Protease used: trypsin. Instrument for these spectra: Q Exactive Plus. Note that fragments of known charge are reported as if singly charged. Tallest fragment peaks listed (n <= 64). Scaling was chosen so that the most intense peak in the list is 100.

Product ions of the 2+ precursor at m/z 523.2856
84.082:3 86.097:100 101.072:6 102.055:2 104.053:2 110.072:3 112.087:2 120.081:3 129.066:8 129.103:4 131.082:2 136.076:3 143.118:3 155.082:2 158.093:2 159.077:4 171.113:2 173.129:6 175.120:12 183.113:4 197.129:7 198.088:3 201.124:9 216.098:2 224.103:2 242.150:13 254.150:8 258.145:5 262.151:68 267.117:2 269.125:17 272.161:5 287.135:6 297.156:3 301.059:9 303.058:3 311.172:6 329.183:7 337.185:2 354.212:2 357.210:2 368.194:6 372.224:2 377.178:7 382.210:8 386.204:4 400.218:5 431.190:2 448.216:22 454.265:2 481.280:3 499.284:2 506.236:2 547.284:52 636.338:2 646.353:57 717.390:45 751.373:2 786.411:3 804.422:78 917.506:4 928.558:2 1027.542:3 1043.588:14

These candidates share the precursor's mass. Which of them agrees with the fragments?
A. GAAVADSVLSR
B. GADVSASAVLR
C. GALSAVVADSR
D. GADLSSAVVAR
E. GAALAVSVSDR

Choice C (GALSAVVADSR).

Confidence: 0.99
Ion assignments:
mz,ion
86.097,imm. L/I
101.072,a2
112.087,imm. R-NH3
129.066,b2
131.082,internal-SA-CO
143.118,internal-AV-CO
158.093,y1-NH3
159.077,internal-SA
171.113,internal-AV
173.129,internal-LS-CO
175.120,y1
183.113,internal-LS-H2O
201.124,internal-LS
242.150,b3
254.150,internal-ALS-H2O
258.145,internal-SAV
262.151,y2
272.161,internal-ALS
311.172,b4-H2O
329.183,b4
372.224,a5
377.178,y3
382.210,b5-H2O
400.218,b5
431.190,y4-NH3
448.216,y4
481.280,b6-H2O
499.284,b6
547.284,y5
646.353,y6
717.390,y7
786.411,y8-H2O
804.422,y8
917.506,y9